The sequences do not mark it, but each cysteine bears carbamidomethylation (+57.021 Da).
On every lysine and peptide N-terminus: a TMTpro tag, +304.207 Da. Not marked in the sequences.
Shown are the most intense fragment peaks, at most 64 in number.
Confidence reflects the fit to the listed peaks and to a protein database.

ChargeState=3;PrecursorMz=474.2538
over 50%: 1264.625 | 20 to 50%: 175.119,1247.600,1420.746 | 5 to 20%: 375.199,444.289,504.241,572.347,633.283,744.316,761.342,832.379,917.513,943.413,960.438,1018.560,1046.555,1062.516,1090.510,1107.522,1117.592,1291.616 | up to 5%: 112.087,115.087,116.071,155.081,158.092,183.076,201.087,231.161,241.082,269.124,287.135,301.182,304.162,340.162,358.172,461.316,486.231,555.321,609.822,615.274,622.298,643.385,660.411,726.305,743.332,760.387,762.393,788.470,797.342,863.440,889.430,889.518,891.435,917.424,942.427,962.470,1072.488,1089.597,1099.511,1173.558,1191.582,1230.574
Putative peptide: RQAQEEAER
Estimated probability: 99%
Chemical formula: C51[13C]7H98N18[15N]2O21 | Calculated monoisotopic mass: 1419.7391 Da | Error: +0.3 ppm | Share of listed intensity explained: 49% | Backbone bonds with an ion: 8 of 8 | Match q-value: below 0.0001 | Measured neutral mass: 1419.740 Da | Residues the ladder does not order: none
Matched peaks: 112.087 imm(R-NH3) | 158.092 y1-NH3 | 175.119 y1 | 231.161 b1^2+ | 287.135 y2-NH3 | 304.162 y2 | 358.172 y3-NH3 | 375.199 y3 | 461.316 b1 | 486.231 y4-H2O | 504.241 y4 | 572.347 b2-NH3 | 615.274 y5-H2O | 633.283 y5 | 643.385 b3-NH3 | 660.411 b3 | 743.332 y6-H2O | 744.316 y6-NH3 | 761.342 y6 | 788.470 b4 | 832.379 y7 | 889.518 a5 | 917.513 b5 | 942.427 y8-H2O | 943.413 y8-NH3 | 960.438 y8 | 1018.560 a6 | 1046.555 b6 | 1089.597 a7 | 1117.592 b7 | 1420.746 precursor

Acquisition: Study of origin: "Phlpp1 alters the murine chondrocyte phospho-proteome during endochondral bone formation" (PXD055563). Sample origin: Mus musculus. The sample: material: chondrocytes; extract: total protein (unenriched); fraction: 09. Digestion protease: trypsin. The mass spectrometer was Orbitrap Fusion Lumos.